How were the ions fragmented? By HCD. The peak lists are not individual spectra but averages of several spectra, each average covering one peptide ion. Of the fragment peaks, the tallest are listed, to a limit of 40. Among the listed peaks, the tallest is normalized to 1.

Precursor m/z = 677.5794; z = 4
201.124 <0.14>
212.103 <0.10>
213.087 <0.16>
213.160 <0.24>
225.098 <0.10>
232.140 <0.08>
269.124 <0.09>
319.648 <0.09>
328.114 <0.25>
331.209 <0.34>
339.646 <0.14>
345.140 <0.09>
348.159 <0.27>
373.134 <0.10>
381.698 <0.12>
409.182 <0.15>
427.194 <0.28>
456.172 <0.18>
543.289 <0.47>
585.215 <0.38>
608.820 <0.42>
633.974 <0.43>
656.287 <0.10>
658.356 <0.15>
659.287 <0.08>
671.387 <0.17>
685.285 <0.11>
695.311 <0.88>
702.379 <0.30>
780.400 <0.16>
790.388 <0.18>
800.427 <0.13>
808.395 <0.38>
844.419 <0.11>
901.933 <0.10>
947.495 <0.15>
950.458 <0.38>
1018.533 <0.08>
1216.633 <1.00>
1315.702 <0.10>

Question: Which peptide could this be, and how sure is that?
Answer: HSTTPNGIPDDQEVPTAFEKPDVGR
Conf.: high

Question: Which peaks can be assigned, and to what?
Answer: y11 1216.633 | b7 695.311 | y5 543.289 | y17^3+ 633.974 | y11^2+ 608.820 | b8 808.395 | PDDQE internal 585.215 | y17^2+ 950.458 | y3 331.209 | b4 427.194 | b7^2+ 348.159 | PDD internal 328.114 | b8-H2O 790.388 | PDDQ internal 456.172 | y6 671.387 | a8 780.400 | PD internal 213.087 | b4-H2O 409.182 | y8 947.495 | y12^2+ 658.356 | b7-NH3^2+ 339.646 | y7 800.427 | y15^2+ 844.419 | y12 1315.702 | b2 225.098 | PN internal 212.103 | y16^2+ 901.933 | DQE internal 373.134 | b6^2+ 319.648 | PNG internal 269.124 | y2 232.140 | y9 1018.533